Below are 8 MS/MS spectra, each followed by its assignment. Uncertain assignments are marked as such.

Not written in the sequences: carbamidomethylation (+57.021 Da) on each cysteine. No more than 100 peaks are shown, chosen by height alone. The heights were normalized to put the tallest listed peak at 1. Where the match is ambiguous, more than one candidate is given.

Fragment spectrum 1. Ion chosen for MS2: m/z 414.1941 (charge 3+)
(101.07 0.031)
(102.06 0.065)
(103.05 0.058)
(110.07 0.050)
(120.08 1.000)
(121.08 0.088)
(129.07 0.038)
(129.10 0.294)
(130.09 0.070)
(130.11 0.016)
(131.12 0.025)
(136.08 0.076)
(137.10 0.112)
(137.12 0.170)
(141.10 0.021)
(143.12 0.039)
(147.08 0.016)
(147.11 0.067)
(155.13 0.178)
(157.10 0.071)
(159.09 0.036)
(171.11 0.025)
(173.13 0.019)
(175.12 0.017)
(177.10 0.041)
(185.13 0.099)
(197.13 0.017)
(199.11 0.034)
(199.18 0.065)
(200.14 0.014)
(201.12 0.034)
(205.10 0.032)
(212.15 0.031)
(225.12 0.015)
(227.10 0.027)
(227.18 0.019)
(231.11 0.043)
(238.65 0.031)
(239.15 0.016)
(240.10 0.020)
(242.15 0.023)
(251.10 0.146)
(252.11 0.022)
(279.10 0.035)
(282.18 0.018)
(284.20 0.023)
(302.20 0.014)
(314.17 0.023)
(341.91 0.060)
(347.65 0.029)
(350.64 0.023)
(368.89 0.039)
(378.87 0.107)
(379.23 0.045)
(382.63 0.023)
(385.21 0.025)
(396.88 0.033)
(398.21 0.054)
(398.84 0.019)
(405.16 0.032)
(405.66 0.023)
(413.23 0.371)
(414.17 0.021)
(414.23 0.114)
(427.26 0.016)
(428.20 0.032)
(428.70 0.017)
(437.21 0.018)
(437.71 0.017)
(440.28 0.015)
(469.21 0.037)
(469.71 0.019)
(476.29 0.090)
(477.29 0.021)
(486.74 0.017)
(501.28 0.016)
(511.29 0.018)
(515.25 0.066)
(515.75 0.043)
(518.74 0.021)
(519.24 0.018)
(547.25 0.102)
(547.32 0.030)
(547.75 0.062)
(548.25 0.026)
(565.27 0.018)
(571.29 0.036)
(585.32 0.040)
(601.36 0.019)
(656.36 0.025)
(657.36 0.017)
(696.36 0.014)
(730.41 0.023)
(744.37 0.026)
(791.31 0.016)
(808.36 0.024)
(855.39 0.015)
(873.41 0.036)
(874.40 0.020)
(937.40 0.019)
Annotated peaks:
147.11: y1 +K
565.27: y4 +RM(+15.99)D
808.36: y6 +QD
937.40: y7 +E
469.21: y7++
518.74: y8++ +V
547.25: y9++ +G
205.10: b2 +FG
129.10: y1-H2O
130.09: y1-NH3
501.28: y4-CH4SO
744.37: y6-CH4SO
873.41: y7-CH4SO
437.21: y7-CH4SO++
486.74: y8-CH4SO++
515.25: y9-CH4SO++
177.10: a2
101.07: immonium Q
102.06: immonium E
120.08: immonium F
121.08: immonium F iso1
130.11: y1-H2O iso1
437.71: y7-CH4SO++ iso1
469.71: y7++ iso1
515.75: y9-CH4SO++ iso1
519.24: y8++ iso1
547.75: y9++ iso1
Call: FGVEQDRM(+15.99)DK [almost certain, 99%]
Calculated mass: 1239.5554 Da
Cleavages seen: 6 of 9

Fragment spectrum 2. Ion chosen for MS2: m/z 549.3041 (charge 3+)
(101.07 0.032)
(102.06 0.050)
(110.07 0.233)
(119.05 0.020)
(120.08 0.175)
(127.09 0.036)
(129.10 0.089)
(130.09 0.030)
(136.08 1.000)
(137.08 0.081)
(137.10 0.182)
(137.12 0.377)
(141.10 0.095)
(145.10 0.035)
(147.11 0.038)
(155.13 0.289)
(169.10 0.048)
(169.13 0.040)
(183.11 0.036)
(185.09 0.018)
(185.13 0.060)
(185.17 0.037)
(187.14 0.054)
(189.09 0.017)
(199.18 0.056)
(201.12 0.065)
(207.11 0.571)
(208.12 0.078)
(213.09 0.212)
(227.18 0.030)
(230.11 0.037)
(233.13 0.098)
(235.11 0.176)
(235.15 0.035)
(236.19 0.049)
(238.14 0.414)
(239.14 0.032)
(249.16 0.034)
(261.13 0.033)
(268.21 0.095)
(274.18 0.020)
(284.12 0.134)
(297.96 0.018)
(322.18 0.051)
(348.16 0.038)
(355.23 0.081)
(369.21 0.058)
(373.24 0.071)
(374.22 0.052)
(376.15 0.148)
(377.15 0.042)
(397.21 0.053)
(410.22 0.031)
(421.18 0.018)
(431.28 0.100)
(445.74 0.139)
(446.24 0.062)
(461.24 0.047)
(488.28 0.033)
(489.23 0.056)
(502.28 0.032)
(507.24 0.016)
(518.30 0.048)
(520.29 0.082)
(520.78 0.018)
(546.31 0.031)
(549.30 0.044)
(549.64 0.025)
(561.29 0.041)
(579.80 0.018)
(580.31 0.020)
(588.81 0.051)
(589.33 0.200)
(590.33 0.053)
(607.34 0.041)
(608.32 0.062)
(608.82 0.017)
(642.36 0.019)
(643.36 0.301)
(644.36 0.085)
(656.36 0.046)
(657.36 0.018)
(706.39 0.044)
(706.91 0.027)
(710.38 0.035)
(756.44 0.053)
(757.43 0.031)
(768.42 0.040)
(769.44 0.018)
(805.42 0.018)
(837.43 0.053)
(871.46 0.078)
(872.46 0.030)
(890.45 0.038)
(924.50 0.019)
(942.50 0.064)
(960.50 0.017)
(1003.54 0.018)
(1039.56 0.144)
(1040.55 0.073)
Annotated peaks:
461.24: y5
890.45: y9
445.74: y9++
1003.54: y10 +L
502.28: y10++
710.38: y14++
227.18: b2 +LL
643.36: b6
756.44: b7 +L
199.18: a2
549.30: p+++
102.06: immonium E
446.24: y9++ iso1
549.64: p+++ iso1
644.36: b6 iso1
757.43: b7 iso1
Call: LLLSSELGWVSAAGSR [more likely than not, 70%]

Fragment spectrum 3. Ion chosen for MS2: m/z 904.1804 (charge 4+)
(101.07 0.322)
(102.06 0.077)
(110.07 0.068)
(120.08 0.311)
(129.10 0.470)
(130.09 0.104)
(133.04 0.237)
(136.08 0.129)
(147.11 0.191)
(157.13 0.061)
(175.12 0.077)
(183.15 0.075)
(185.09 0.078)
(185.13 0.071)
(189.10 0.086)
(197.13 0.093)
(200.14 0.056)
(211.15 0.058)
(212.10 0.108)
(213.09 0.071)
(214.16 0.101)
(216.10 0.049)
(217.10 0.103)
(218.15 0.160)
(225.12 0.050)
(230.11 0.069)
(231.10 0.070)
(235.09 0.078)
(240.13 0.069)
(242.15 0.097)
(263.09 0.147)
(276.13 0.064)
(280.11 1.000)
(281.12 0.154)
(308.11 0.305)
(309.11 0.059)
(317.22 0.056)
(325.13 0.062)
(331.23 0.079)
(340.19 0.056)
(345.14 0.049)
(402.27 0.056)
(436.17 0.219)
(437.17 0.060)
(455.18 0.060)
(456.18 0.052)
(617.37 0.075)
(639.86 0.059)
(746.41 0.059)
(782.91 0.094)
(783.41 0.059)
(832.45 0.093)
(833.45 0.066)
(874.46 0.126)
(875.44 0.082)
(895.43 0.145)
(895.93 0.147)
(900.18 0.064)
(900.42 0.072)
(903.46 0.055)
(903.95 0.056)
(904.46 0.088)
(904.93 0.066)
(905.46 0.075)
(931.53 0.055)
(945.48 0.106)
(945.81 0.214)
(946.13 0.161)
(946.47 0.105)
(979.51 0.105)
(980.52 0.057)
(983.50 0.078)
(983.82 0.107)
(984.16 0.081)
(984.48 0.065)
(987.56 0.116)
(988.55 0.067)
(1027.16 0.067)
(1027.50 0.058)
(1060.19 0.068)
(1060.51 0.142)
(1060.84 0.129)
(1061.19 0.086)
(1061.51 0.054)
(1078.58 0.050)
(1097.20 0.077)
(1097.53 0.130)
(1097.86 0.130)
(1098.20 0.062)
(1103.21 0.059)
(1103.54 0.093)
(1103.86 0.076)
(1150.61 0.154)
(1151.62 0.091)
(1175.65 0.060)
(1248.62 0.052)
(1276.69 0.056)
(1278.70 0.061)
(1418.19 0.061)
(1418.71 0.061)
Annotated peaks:
147.11: y1 +K
218.15: y2 +A
331.23: y3 +L
402.27: y4 +A
617.37: y6 +SQ
746.41: y7 +E
874.46: y8 +Q
987.56: y9 +I
1150.61: y10 +Y
1278.70: y11 +K
639.86: y11++
945.48: y24+++
983.50: y25+++ +N
1060.19: y27+++ +TE
308.11: b2 +CF
436.17: b3 +Q
129.10: y1-H2O
130.09: y1-NH3
200.14: y2-H2O
133.04: a1
280.11: a2
157.13: internal AL-CO
183.15: internal PL-CO
185.13: internal AL
211.15: internal PL
212.10: internal NP
213.09: internal TE-H2O
214.16: internal LQ-CO
216.10: internal SQ
230.11: internal QT
231.10: internal TE
242.15: internal LQ
276.13: internal FQ
340.19: internal PLE
345.14: internal TEN
101.07: immonium Q
102.06: immonium E
120.08: immonium F
136.08: immonium Y
281.12: a2 iso1
309.11: b2 iso1
437.17: b3 iso1
945.81: y24+++ iso1
946.13: y24+++ iso2
946.47: y24+++ iso3
983.82: y25+++ iso1
984.16: y25+++ iso2
988.55: y9 iso1
1060.51: y27+++ iso1
1060.84: y27+++ iso2
1151.62: y10 iso1
Call: CFQTENPLECQDKGEEELQKYIQESQALAK [almost certain, 99%]
Calculated mass: 3612.6712 Da
Cleavages seen: 14 of 29

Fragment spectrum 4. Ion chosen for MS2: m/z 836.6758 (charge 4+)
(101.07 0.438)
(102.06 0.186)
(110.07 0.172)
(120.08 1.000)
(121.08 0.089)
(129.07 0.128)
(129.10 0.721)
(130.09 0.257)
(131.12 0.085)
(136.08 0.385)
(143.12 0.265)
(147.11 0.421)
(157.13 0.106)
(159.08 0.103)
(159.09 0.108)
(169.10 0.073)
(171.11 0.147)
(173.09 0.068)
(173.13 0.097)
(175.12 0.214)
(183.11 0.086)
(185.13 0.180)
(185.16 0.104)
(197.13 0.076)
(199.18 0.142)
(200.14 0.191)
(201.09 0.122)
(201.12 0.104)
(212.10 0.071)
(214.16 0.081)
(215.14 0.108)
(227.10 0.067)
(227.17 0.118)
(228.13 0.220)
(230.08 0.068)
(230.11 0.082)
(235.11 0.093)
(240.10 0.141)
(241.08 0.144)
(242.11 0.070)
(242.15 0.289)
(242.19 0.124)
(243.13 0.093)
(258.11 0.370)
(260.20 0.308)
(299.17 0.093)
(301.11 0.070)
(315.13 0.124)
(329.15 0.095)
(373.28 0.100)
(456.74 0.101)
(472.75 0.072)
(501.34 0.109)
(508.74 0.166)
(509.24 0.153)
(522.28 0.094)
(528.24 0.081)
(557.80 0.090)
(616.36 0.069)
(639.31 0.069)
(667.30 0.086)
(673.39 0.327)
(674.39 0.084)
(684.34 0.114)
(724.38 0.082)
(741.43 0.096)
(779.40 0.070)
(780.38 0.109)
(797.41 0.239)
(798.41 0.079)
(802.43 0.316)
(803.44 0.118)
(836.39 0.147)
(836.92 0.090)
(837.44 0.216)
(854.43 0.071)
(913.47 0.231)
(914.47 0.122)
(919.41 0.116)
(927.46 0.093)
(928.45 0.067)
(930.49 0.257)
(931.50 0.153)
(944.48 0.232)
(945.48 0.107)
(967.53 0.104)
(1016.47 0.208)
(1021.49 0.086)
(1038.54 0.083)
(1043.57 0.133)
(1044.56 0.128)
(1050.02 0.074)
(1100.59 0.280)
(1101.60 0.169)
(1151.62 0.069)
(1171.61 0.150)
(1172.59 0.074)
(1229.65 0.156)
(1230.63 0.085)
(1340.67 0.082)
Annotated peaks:
147.11: y1 +K
260.20: y2 +L
373.28: y3 +I
501.34: y4 +Q
673.39: y6 +GD
802.43: y7 +E
930.49: y8 +Q
1100.59: y10 +GL
1229.65: y11 +E
779.40: y14++ +AEQ
185.13: b2 +LA
242.15: b3 +G
299.17: b4 +G
528.24: b6 +ND
684.34: b8 +VG
797.41: b9 +I
944.48: b10 +F
1043.57: b11 +V
1171.61: b13 +AG
129.10: y1-H2O
130.09: y1-NH3
242.19: y2-H2O
913.47: y8-NH3
456.74: y8-H2O++
1340.67: y12-NH3
1021.49: y19-H2O++
667.30: b8-NH3
780.38: b9-NH3
927.46: b10-NH3
157.13: a2
214.16: a3
129.07: internal AG
143.12: internal GI-CO
159.08: internal GT
171.11: internal GI
173.09: internal AE-CO
199.18: internal IL-CO
201.09: internal AE
227.17: internal IL
228.13: internal VAG
230.08: internal ND
230.11: internal QE-CO
240.10: internal QE-H2O
258.11: internal QE
301.11: internal GDQ
315.13: internal QEG
329.15: internal NDV
101.07: immonium Q
102.06: immonium E
120.08: immonium F
121.08: immonium F iso1
803.44: y7 iso1
914.47: y8-NH3 iso1
931.50: y8 iso1
945.48: b10 iso1
1101.60: y10 iso1
Call: LAGGNDVGIFVAGIQEGTSAEQEGLQEGDQILK [almost certain, 99%]
Calculated mass: 3342.6579 Da
Cleavages seen: 19 of 32

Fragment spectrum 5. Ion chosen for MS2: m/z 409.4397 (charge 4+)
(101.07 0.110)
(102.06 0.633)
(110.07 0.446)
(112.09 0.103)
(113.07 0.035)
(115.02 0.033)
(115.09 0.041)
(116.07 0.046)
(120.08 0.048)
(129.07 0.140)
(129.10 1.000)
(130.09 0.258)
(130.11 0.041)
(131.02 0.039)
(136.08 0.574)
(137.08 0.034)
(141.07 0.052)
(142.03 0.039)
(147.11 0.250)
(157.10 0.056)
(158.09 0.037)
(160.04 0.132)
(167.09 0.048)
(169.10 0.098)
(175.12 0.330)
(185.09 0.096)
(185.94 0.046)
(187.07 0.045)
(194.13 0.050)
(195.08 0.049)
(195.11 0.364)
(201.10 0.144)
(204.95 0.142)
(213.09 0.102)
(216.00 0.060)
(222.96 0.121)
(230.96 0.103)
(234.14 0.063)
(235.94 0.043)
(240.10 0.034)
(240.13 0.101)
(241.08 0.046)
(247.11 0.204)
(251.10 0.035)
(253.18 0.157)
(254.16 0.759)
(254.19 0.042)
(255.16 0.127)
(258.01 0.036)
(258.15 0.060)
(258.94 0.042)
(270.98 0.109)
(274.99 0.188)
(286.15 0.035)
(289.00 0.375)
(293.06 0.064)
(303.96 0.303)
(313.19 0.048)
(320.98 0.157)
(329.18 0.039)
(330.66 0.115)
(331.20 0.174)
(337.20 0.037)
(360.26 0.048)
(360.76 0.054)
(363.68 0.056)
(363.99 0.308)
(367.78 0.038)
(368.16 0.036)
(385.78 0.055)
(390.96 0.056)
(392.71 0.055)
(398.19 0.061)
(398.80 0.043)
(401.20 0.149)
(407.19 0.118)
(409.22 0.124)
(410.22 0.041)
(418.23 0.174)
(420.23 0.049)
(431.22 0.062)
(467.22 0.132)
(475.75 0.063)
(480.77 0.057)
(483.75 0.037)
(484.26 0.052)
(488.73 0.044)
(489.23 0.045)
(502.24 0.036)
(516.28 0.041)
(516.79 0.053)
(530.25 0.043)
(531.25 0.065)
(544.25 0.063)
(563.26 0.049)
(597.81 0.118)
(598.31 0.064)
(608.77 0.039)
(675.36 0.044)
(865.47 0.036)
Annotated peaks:
147.11: y1 +K
234.14: y2 +S
331.20: y3 +P
418.23: y4 +S
675.36: y6 +EK
431.22: y8++ +GE
488.73: y9++ +D
254.16: b2 +RP
401.20: b3 +M(+15.99)
201.10: b3++
530.25: b4 +E
129.10: y1-H2O
130.09: y1-NH3
313.19: y3-H2O
157.10: y3-H2O++
329.18: y6-H2O++
544.25: y10-H2O++
608.77: y11-H2O++
337.20: b3-CH4SO
502.24: a4
102.06: immonium E
112.09: immonium R-NH3
130.11: y1-H2O iso1
255.16: b2 iso1
489.23: y9++ iso1
Call: RPM(+15.99)EEDGEEKSPSK [almost certain, 99%]
Calculated mass: 1633.7254 Da
Cleavages seen: 10 of 13

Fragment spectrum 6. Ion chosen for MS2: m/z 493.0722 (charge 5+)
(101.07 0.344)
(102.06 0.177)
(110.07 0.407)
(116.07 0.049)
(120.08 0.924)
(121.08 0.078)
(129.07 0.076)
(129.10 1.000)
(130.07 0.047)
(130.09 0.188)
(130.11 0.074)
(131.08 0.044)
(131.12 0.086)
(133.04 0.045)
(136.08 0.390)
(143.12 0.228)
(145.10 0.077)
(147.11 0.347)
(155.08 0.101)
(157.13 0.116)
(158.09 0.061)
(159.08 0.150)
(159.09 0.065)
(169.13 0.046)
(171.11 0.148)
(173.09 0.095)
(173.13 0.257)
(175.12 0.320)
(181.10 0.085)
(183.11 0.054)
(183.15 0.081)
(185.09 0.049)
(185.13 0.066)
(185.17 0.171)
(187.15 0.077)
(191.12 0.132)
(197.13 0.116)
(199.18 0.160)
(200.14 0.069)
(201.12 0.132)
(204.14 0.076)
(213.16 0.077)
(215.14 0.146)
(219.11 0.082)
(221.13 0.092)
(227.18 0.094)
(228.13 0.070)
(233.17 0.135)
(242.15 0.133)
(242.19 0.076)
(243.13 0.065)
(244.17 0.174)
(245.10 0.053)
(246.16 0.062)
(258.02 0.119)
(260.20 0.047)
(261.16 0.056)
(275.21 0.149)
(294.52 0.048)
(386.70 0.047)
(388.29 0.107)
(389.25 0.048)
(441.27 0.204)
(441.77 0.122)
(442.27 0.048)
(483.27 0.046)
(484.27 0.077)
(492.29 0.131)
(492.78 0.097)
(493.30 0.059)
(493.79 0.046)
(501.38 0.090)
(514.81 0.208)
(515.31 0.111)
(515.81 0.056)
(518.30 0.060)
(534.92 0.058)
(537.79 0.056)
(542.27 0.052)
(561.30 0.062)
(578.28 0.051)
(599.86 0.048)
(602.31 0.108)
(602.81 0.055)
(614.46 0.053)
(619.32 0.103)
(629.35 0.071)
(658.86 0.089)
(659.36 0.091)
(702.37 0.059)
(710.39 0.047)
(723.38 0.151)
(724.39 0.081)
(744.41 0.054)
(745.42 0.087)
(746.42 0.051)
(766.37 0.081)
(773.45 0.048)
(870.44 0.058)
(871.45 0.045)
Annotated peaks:
147.11: y1 +K
275.21: y2 +K
388.29: y3 +I
501.38: y4 +L
614.46: y5 +L
245.10: b2 +M(+15.99)P
129.10: y1-H2O
130.09: y1-NH3
181.10: b2-CH4SO
101.07: immonium Q
110.07: immonium H
130.11: y1-H2O iso1
Call: M(+15.99)PLATSTDHGHNLQTVQLLIKK [highly likely, 90%]
Calculated mass: 2460.3159 Da
Cleavages seen: 6 of 21

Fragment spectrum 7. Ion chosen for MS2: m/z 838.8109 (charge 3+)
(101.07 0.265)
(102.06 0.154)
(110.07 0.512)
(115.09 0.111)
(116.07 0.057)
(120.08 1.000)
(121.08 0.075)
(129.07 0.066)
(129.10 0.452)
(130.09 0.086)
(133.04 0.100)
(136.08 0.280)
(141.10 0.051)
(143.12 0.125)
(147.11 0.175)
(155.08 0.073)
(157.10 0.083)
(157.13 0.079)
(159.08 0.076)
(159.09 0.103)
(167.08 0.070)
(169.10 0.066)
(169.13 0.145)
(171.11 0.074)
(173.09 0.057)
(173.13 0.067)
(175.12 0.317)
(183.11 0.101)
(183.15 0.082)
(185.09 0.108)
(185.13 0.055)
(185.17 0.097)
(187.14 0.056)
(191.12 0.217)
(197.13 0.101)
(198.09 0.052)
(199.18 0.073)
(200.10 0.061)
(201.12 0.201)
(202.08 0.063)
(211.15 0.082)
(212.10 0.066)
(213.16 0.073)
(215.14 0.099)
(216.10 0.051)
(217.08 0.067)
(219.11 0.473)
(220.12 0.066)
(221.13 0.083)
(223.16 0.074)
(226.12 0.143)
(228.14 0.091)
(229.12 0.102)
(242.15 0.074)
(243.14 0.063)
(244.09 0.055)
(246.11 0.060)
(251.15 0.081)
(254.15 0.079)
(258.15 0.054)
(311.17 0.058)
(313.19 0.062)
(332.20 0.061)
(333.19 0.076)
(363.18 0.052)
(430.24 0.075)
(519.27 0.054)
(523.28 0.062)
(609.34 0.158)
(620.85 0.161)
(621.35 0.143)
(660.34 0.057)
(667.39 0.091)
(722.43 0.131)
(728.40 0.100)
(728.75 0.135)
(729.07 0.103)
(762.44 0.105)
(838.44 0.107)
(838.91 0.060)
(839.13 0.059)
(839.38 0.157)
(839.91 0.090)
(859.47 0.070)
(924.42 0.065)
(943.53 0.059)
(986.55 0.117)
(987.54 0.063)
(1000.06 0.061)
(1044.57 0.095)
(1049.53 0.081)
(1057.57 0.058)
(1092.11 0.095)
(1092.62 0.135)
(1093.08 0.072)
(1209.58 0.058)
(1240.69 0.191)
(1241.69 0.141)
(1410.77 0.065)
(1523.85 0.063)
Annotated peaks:
175.12: y1 +R
333.19: y3 +SA
609.34: y5 +YL
722.43: y6 +I
859.47: y7 +H
430.24: y7++
1044.57: y9 +GQ
1240.69: y11 +PV
620.85: y11++
1410.77: y13 +GL
1523.85: y14 +L
762.44: y14++
1000.06: y18++
1092.11: y20++ +PS
728.40: y20+++
219.11: b2 +FA
332.20: b3 +L
191.12: a2
254.15: internal PVG
363.18: internal PQH
519.27: internal PVGQH
660.34: internal PSPQHI
101.07: immonium Q
110.07: immonium H
120.08: immonium F
136.08: immonium Y
121.08: immonium F iso1
220.12: b2 iso1
621.35: y11++ iso1
1241.69: y11 iso1
Call: FALPSPQHILGLPVGQHIYLSAR [almost certain, 99%]
Calculated mass: 2513.3907 Da
Cleavages seen: 12 of 22

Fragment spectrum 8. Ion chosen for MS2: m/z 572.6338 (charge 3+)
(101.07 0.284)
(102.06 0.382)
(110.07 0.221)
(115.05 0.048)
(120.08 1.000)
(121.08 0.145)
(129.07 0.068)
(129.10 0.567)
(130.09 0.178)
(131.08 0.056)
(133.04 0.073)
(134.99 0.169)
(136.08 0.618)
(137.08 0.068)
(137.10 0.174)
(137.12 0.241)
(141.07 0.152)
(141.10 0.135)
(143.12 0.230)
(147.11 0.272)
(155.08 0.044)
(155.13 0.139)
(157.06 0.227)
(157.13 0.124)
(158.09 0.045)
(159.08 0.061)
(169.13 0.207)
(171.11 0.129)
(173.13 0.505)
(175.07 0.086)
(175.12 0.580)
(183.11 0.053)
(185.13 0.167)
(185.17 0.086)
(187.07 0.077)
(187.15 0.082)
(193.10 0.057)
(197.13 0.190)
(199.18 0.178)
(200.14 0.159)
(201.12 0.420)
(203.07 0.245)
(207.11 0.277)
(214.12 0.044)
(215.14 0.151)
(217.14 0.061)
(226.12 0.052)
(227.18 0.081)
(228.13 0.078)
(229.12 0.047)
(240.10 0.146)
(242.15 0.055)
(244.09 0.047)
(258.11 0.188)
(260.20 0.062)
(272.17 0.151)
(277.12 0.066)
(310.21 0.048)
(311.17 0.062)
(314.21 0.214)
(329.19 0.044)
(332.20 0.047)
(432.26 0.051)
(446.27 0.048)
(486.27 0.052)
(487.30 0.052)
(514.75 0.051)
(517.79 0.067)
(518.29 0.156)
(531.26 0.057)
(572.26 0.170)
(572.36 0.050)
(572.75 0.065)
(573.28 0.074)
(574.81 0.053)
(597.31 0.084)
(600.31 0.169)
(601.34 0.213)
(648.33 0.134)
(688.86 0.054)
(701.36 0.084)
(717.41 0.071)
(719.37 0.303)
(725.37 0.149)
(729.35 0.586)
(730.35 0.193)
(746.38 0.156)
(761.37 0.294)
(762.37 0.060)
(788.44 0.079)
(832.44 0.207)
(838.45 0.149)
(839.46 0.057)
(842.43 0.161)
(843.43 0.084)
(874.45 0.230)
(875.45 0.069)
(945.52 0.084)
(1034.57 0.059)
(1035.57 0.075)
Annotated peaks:
175.12: y1 +R
487.30: y4 +ALQ
601.34: y5 +N
761.37: y6 +C
874.45: y7 +I
486.27: b4
600.31: b5 +N
729.35: b6 +E
842.43: b7 +I
158.09: y1-NH3
701.36: a6
101.07: immonium Q
102.06: immonium E
133.04: immonium C(cam)
730.35: b6 iso1
762.37: y6 iso1
843.43: b7 iso1
875.45: y7 iso1
Call: RLSENEIICNALQR [almost certain, 99%]
Calculated mass: 1714.8785 Da
Cleavages seen: 8 of 13

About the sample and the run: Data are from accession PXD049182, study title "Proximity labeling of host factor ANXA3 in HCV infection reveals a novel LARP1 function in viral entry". Sample details: organism: Homo sapiens; hepatitis C virus; strain: Huh7.5; material: cell lysate streptavidin pull-down; extract: biotinylated proteins, streptavidin enrichment, in-gel trypsin digest. Protease: trypsin. Fragmentation by HCD; spectra measured on Q Exactive.